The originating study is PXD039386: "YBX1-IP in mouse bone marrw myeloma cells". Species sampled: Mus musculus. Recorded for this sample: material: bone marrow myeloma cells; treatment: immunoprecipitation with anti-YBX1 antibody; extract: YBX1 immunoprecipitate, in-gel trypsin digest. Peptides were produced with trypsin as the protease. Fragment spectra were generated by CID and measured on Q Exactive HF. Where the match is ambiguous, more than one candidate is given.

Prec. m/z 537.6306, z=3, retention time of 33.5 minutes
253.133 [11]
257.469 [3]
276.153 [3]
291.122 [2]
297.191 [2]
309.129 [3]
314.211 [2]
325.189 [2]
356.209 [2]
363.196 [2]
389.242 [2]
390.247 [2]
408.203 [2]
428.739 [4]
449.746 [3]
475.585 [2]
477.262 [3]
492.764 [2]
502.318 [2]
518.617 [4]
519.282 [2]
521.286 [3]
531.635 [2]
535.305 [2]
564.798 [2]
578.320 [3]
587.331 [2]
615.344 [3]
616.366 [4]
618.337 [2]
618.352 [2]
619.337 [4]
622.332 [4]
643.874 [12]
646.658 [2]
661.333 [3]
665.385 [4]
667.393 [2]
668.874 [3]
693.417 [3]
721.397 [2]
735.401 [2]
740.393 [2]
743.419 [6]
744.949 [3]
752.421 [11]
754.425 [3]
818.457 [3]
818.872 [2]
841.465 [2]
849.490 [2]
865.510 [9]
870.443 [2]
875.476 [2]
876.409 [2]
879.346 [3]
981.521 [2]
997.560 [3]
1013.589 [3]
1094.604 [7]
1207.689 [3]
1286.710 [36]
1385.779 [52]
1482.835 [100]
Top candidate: GAPVGGH[+57.0215]ILSYLLEK
Match confidence: more likely than not, 70%
Annotation: 276.15 y(2); 297.19 a(4); 309.13 GGH[+57.0215] internal; 325.19 b(4); 389.24 y(3); 502.32 y(4); 519.28 YLLE internal; 531.64 p-H2O 3+; 578.32 y(9)-NH3 2+; 615.34 y(10) 2+; 618.34 PVGGH[+57.0215]I internal; 665.39 y(5); 735.40 y(6)-NH3; 752.42 y(6); 841.47 b(9)-H2O; 865.51 y(7); 1286.71 y(11); 1385.78 y(12); 1482.84 y(13)